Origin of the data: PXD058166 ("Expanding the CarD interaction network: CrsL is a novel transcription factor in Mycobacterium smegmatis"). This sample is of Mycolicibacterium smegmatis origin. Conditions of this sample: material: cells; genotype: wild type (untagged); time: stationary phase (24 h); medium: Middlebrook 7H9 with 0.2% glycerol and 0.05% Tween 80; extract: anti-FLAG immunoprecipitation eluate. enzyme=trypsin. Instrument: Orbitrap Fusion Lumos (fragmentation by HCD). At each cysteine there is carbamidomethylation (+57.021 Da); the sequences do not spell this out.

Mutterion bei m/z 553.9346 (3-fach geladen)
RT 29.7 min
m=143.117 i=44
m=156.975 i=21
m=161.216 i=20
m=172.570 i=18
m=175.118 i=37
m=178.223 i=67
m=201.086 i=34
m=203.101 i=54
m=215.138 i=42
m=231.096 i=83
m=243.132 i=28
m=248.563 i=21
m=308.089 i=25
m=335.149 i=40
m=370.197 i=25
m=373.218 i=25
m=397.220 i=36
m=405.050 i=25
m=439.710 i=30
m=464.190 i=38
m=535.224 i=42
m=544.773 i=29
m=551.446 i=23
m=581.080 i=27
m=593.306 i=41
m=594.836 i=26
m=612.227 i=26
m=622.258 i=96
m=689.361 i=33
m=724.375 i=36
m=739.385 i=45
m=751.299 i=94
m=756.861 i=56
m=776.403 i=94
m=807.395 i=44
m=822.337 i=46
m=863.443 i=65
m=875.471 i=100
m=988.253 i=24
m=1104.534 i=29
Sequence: FGVGHLQVAESAECR
Posterior probability: 0.99
Mass error: -0.9 ppm | Protein match: Hydrogenase expression/formation protein HypD (MSMEI_2218, I7FIS4) | Location: 300-314 | Taxon: Mycolicibacterium smegmatis | Measured neutral mass: 1658.782 Da | Residues the ladder does not order: G2-Q7
Peak annotations:
175.118  y1
335.149  y2
464.190  y3
535.224  y4
622.258  y5
751.299  y6
822.337  y7
756.861  y14++
739.385  b7
370.197  b7++